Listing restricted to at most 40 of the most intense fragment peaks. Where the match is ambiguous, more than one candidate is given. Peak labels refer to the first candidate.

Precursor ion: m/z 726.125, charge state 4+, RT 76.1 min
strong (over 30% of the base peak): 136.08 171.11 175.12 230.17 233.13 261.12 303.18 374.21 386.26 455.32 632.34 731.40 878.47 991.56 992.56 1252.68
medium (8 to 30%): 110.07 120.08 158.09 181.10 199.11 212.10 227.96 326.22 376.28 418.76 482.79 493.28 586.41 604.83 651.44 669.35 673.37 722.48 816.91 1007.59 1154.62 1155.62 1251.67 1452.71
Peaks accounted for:
- y1 +R, 175.12
- y2 +Q, 303.18
- y5 +SLE, 632.34
- y6 +V, 731.40
- y7 +F, 878.47
- y8 +L, 991.56
- y9 +Y, 1154.62
- y10 +P, 1251.67
- b2 +PK[+229.1629], 455.32
- b4 +PV, 651.44
- b4++, 326.22
- b5 +A, 722.48
- b6++ +N, 418.76
- b7++ +Q, 482.79
- b9++ +ED, 604.83
- b10++ +E, 669.35
- b11 +D, 1452.71
- y1-NH3, 158.09
- b13-H2O++, 816.91
- internal-VA, 171.11
- internal-PT-H2O, 181.10
- internal-PT, 199.11
- internal-PY-CO, 233.13
- internal-PY, 261.12
- internal-PYL, 374.21
- immonium F, 120.08
- immonium Y, 136.08
- cleaved tag, 230.17
- y8 13C, 992.56
- y9 13C, 1155.62
Best hit: PK[+229.1629]PVANQEDEDPTPYLFVSLEQR 0.99
Formula: C127[13C]4H202N31[15N]O42
Monoisotopic mass: 2900.4759 Da
Share of listed intensity explained: 83%
Backbone bonds with an ion: 16 of 22
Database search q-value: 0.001
Precursor neutral mass: 2900.471 Da
Residues the ladder does not order: P1-K2, P3-V4, E8-D9, P12-T13, S19-E21

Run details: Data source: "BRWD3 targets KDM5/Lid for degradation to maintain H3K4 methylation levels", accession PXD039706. Derived from Drosophila melanogaster. Conditions of this sample: material: embryos; time: 18-24 h after egg laying; extract: anti-HA immunoprecipitation; mixed conditions: BRWD3-HA IP and Oregon-R control IP, 3 replicates each. Proteins were cut into peptides with trypsin. MS instrument: Orbitrap Fusion | fragmentation: HCD.